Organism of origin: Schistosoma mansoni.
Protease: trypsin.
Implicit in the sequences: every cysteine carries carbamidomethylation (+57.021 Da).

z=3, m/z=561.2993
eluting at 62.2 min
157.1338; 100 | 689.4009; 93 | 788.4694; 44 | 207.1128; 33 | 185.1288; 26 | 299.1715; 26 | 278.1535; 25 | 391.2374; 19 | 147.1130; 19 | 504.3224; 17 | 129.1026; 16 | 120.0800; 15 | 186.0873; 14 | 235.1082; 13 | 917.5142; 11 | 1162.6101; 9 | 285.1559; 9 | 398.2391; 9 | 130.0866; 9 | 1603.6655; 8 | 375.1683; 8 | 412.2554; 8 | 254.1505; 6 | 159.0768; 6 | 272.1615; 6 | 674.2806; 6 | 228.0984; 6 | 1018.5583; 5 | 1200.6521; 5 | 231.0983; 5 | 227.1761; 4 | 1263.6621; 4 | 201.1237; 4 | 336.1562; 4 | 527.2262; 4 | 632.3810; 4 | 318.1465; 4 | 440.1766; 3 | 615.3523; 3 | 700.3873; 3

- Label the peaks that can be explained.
  147.11 y1+
278.15 y2+
391.24 y3+
504.32 y4+
632.38 y5+
689.40 y6+
788.47 y7+
917.51 y8+
1018.56 y9+
1162.61 y11+
1263.66 y12+
185.13 b2+
272.16 b3+
129.10 y1-H2O+
130.09 y1-NH3+
615.35 y5-NH3+
254.15 b3-H2O+
157.13 a2+
159.08 int TG
186.09 int GQ
201.12 int IS
207.11 int SF-CO
227.18 int LI
231.10 int TE
235.11 int SF
285.16 int VGQ
299.17 int GQL
318.15 int SFT-H2O
336.16 int SFT
398.24 int VGQL
412.26 int GQLI
120.08 F immonium

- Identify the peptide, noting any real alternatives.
  AISFTGSTEVGQLIMK
Certainty: 99%

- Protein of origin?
  Aldehyde dehydrogenase,putative (G4LWI3), residues 232 to 247; the same sequence is also encoded elsewhere (other genes: 1).

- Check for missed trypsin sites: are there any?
  Count: 0.

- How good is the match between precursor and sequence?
  The m/z calculates to 561.2992, so the error is +0.2 ppm.